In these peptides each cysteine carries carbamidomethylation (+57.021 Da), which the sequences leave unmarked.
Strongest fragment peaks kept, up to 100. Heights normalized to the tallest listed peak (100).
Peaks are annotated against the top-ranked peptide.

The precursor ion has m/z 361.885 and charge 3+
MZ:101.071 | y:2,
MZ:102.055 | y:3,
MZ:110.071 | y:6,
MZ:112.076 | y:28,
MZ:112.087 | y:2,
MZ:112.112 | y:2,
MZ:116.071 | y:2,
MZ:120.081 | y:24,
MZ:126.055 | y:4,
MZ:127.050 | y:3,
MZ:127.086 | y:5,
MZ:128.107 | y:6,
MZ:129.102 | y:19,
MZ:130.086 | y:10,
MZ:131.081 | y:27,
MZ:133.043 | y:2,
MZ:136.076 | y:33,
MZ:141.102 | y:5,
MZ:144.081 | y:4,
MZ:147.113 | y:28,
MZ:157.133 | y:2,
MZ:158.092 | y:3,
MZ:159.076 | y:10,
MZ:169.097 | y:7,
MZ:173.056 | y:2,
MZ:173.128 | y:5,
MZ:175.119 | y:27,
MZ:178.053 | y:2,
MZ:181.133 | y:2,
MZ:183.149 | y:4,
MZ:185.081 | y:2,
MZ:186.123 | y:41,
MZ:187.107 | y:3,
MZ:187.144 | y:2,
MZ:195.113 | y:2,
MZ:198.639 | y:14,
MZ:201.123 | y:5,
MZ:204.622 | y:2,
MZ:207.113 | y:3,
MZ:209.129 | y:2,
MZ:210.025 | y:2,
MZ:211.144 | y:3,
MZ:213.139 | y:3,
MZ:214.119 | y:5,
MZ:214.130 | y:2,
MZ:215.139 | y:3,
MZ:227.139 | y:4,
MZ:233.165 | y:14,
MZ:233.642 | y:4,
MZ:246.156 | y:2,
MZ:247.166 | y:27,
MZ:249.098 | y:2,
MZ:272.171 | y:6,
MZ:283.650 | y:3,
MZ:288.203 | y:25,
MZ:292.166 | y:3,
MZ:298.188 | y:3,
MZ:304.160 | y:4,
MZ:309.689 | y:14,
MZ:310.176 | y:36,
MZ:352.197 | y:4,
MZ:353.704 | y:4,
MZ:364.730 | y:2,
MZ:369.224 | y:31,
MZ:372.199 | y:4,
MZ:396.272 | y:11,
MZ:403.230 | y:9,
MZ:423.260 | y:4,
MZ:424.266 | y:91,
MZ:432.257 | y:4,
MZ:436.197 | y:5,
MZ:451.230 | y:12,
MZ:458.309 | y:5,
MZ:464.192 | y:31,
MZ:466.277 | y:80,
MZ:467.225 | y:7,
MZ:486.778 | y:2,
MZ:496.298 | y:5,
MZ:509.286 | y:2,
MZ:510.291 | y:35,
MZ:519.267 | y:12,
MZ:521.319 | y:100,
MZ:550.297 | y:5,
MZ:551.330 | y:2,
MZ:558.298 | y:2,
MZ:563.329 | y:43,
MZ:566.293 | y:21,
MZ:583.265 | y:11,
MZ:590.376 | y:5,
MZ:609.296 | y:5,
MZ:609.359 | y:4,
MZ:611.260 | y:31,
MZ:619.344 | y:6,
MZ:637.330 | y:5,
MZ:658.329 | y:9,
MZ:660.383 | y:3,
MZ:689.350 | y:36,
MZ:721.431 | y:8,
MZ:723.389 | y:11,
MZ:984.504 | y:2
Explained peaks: 112.087 (imm. R-NH3), 158.092 (y1-NH3), 175.119 (y1), 214.130 (b2), 233.642 (y4++), 272.171 (y2), 292.166 (int PPP), 309.689 (b6++), 352.197 (y3-NH3), 369.224 (y3), 396.272 (a4), 424.266 (b4), 466.277 (y4), 521.319 (b5), 563.329 (y5), 660.383 (y6)
Assignment: GRPLPPPPPR
Probability correct: 99%
Chemical formula: C50H82N16O11 | Share of listed intensity explained: 36% | Residues whose order the peaks leave open: G1-R2, P3-L4

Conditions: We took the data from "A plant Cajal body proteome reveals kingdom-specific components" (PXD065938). The sample derives from Nicotiana benthamiana. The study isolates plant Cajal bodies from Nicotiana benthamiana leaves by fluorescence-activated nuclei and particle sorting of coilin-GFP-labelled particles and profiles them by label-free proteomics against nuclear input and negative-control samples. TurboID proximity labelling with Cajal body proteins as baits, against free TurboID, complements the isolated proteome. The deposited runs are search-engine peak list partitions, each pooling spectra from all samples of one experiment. Sample details: material: leaf nuclear fractions and isolated Cajal bodies; extract: fluorescence-activated sorted nuclei and particles, crosslink reversed; method: label-free, Orbitrap Exploris 480, top20 HCD; pooled peak list. Proteolysis was carried out with trypsin. These are deconvoluted peaks, so an ion of higher charge, the precursor included, can appear at its 1+ m/z.